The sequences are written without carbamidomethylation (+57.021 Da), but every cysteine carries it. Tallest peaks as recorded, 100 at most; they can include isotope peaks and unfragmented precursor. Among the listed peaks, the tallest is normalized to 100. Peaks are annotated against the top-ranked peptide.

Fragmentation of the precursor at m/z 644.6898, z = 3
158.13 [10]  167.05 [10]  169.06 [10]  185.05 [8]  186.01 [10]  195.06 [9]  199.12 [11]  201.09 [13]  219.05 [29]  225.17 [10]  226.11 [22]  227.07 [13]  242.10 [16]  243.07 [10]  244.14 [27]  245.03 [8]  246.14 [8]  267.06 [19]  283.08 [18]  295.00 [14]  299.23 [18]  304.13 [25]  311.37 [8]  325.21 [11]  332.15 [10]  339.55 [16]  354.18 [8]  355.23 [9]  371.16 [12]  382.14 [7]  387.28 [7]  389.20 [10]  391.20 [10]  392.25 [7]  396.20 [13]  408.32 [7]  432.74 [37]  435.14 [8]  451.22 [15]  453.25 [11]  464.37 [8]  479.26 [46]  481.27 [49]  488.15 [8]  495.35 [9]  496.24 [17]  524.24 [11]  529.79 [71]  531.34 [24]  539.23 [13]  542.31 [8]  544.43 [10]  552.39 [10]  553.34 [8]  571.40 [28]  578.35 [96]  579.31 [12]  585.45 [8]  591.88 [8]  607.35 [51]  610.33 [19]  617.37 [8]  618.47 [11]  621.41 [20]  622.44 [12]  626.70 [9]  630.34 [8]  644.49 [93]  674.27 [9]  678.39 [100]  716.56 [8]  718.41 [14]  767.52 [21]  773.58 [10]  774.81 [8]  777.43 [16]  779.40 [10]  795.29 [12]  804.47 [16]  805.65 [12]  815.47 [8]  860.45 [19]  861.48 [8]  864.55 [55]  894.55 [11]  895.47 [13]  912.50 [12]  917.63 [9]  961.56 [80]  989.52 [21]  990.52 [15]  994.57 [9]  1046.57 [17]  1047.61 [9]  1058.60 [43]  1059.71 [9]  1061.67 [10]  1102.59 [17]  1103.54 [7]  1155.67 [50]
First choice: unidentified
Measured neutral mass: 1931.048 Da

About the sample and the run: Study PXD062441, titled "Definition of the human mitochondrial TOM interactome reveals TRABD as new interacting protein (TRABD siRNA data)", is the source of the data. Sample organism: Homo sapiens. The digest was prepared with trypsin. Instrument = Orbitrap Ascend; fragmentation = HCD. Fragments were measured at unit resolution, so match them within 0.5 m/z.